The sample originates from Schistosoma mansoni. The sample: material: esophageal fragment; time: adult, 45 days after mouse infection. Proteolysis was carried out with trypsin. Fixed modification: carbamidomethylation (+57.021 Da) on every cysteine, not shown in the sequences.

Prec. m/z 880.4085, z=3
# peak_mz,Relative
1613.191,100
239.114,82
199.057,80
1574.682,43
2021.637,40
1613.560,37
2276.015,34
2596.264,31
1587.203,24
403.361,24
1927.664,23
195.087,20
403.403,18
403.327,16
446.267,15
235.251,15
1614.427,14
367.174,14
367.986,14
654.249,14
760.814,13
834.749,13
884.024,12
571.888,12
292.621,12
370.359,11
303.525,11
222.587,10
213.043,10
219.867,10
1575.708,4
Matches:
1. THQYTTPVHGEQTDESKETHASR (low, 60%)
Neutral mass: 2638.204 Da
Peak annotations: y14 (1574.68); b2 (239.11); b3 (367.17)